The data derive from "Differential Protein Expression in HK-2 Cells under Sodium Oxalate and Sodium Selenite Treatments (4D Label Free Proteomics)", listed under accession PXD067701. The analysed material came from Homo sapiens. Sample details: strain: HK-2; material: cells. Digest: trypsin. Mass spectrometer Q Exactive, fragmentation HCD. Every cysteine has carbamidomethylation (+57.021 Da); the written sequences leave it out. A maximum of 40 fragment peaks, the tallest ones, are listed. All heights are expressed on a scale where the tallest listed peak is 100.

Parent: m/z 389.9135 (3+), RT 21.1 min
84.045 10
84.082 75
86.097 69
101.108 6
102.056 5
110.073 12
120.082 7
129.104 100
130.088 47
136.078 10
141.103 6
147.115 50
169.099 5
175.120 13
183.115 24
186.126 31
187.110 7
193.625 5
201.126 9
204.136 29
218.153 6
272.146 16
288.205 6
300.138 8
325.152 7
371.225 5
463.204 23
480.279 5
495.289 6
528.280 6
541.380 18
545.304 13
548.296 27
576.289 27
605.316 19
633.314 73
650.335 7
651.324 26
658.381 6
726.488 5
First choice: EVNVGKPLIAK (confidence 80%)
Peak annotations: 147.115 = y1; 218.153 = y2; 541.380 = y5; 726.488 = y7; 129.104 = y1-H2O; 130.088 = y1-NH3; 325.152 = b3-H2O; 102.056 = a1; 201.126 = a2; 84.045 = imm E-H2O; 84.082 = imm K-NH3; 86.097 = imm L/I; 101.108 = imm K